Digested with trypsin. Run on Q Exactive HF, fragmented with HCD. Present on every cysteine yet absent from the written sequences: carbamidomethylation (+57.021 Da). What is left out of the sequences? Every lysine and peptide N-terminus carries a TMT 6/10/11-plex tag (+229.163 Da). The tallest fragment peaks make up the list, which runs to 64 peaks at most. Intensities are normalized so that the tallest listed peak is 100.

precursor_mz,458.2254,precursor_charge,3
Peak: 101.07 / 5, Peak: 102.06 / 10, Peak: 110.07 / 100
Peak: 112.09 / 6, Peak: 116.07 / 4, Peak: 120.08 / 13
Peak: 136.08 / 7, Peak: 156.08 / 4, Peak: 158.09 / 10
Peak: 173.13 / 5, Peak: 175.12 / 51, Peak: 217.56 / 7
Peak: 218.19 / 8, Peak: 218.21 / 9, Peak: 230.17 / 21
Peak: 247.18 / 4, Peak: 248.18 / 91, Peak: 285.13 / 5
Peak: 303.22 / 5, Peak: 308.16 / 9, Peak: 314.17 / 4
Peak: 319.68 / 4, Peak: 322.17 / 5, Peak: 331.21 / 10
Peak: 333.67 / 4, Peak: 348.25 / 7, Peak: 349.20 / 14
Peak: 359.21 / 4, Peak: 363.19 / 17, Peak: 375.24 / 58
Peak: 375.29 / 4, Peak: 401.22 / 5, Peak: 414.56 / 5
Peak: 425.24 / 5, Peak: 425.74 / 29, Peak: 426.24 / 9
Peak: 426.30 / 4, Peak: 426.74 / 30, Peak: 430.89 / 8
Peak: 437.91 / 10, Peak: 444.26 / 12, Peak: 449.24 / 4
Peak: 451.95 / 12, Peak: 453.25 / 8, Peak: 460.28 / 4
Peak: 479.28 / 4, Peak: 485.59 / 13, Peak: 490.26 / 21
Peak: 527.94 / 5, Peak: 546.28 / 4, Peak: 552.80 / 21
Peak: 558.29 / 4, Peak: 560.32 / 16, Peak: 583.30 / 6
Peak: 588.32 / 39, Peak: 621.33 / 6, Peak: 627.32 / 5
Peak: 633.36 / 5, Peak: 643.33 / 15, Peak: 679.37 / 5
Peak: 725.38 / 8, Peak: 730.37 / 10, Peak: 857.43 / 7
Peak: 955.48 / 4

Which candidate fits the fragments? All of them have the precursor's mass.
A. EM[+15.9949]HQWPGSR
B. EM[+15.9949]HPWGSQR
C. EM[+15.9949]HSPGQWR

Option C. b and y ions with a match: 3 for A, 3 for B and 5 for C.

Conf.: 0.90
Peak annotations: 101.07: immonium Q, 102.06: immonium E, 110.07: immonium H, 112.09: immonium R-NH3, 158.09: y1-NH3, 175.12: y1, 230.17: cleaved tag, 322.17: y5^2+, 331.21: a1, 359.21: b1, 546.28: y4, 643.33: y5